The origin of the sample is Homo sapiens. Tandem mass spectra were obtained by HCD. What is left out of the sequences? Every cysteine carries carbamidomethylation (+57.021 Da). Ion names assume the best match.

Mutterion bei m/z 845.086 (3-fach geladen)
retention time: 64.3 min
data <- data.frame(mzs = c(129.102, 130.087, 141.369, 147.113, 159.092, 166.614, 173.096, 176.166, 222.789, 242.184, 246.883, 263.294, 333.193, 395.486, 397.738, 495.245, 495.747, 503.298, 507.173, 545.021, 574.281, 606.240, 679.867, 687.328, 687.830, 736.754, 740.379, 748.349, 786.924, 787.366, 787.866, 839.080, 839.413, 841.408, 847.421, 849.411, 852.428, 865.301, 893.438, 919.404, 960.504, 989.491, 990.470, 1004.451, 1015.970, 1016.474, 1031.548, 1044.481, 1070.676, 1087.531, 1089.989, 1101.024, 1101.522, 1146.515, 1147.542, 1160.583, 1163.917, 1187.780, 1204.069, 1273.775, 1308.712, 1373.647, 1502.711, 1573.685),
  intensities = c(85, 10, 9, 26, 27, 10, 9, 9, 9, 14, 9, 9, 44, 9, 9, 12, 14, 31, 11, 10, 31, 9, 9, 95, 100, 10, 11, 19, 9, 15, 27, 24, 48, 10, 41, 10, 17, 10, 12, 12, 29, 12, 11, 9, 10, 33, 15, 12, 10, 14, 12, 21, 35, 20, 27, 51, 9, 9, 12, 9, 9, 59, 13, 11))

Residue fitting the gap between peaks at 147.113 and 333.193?
The separation is 186.080, consistent with tryptophan (W) at residue mass 186.079.

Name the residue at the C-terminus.
K (lysine).

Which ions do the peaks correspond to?
y1 147.113 | y2 333.193 | y4 503.298 | y7 852.428 | y8 989.491 | y8²⁺ 495.245 | y10 1147.542 | y10²⁺ 574.281 | y12 1373.647 | y12²⁺ 687.328 | y14²⁺ 787.366 | y16²⁺ 893.438 | y20²⁺ 1146.515 | b2 242.184 | b6 748.349 | b7 847.421 | b8 960.504 | b9 1031.548 | b10 1160.583 | b15²⁺ 841.408 | b18²⁺ 1015.970 | b19²⁺ 1044.481 | b20²⁺ 1101.024 | y1-H2O 129.102 | y1-NH3 130.087 | p-H2O³⁺ 839.080 | p-NH3³⁺ 839.413 | DFED internal 507.173 | imm. W 159.092 | y8²⁺+i 495.747 | y12²⁺+i 687.830 | y14²⁺+i 787.866 | b20²⁺+i 1101.522

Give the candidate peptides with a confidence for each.
KIDFEDVIAEPEGTHSFDGIWK
Certainty: very strong, 99%

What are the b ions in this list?
b2, b6, b7, b8, b9, b10, b15, b18, b19 and b20.

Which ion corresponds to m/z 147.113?
Peak at m/z 147.113, assigned y1: the last residue (K), charge 1+.

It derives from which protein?
Caveolin-1 (CAV1, Q03135), residues 65 to 86.